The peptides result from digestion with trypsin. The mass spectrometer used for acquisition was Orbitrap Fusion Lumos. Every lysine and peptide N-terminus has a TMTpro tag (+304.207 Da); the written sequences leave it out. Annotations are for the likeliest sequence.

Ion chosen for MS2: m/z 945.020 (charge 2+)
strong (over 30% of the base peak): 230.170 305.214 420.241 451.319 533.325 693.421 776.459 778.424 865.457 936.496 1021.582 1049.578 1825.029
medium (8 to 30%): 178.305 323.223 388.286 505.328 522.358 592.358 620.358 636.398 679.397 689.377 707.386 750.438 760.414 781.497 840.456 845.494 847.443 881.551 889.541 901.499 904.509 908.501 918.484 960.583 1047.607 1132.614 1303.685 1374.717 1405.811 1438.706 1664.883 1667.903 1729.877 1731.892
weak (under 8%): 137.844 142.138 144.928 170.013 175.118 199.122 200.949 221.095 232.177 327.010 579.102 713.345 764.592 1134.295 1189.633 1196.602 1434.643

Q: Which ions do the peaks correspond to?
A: 451.319: y1 +K | 522.358: y2 +A | 636.398: y3 +N | 693.421: y4 +G | 840.456: y5 +M[Oxidation] | 420.241: b1 +D | 533.325: b2 +L | 620.358: b3 +S | 707.386: b4 +S | 778.424: b5 +A | 865.457: b6 +S | 936.496: b7 +A | 1049.578: b8 +I | 1438.706: b12 | 776.459: y5-CH4SO | 889.541: y6-CH4SO | 960.583: y7-CH4SO | 1047.607: y8-CH4SO | 689.377: b4-H2O | 760.414: b5-H2O | 847.443: b6-H2O | 918.484: b7-H2O | 1132.614: b9-CH4SO | 1189.633: b10-CH4SO | 1303.685: b11-CH4SO | 1374.717: b12-CH4SO | 505.328: a2 | 592.358: a3 | 679.397: a4 | 908.501: a7 | 1021.582: a8 | 305.214: tag ion

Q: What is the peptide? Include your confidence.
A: DLSSASAIM[Oxidation]GNAK
Confidence: 99%

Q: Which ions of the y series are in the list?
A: y1, y2, y3, y4 and y5.